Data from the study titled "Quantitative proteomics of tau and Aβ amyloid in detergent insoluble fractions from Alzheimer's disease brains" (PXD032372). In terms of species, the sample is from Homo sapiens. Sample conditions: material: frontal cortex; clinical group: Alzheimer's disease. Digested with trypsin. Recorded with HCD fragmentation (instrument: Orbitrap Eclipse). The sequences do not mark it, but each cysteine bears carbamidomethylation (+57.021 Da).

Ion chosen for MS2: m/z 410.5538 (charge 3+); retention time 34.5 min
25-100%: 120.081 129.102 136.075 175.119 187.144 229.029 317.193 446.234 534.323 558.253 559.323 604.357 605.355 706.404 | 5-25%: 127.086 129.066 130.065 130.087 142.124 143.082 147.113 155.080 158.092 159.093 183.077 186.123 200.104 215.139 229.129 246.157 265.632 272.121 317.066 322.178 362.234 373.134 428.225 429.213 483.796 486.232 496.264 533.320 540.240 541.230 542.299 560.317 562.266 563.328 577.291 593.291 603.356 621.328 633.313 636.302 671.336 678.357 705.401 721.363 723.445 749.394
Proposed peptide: GKDQELLEAAR
Probability correct: 99%
Competing matches: -
Modified residues: none | Chemical formula: C51H88N16O19 | Theoretical neutral mass: 1228.6412 Da | Precursor error: -1.3 ppm | Share of listed intensity explained: 36% | Bond coverage: 8 of 10 | Observed mass: 1228.640 Da | Residues whose order the peaks leave open: G1-K2, D3-Q4
Annotation: 158.092 (y1-17) | 175.119 (y1) | 186.123 (b2) | 229.129 (y2-17) | 246.157 (y2) | 317.193 (y3) | 373.134 (DQE internal) | 428.225 (y4-18) | 429.213 (b4) | 446.234 (y4) | 540.240 (b5-18) | 541.230 (b5-17) | 542.299 (y5-17) | 558.253 (b5) | 559.323 (y5) | 671.336 (b6)